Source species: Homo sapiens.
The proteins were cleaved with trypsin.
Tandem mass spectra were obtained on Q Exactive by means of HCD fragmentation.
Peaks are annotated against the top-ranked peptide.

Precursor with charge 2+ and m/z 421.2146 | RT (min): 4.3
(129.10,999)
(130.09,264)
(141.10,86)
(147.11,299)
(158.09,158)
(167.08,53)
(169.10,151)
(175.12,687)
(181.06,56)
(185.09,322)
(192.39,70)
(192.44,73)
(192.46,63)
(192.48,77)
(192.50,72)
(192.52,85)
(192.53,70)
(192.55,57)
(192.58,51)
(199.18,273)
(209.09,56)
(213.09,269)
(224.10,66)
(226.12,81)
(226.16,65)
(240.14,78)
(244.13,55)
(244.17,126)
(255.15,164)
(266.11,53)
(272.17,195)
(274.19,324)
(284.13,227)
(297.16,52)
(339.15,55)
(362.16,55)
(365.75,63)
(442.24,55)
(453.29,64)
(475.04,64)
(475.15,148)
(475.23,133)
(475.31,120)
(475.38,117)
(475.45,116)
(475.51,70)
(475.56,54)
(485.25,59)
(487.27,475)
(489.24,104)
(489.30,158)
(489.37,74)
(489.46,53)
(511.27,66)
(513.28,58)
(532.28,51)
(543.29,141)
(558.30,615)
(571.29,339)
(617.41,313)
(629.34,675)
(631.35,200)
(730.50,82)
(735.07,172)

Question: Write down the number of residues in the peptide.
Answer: Number of residues: 8.

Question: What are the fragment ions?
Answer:
175.12 → y1
272.17 → y2
487.27 → y4
558.30 → y5
629.34 → y6
213.09 → b2
284.13 → b3
158.09 → y1-NH3
255.15 → y2-NH3
266.11 → b3-H2O
185.09 → a2
240.14 → internal PAA

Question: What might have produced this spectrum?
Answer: {"DPAASQPR": "99%"}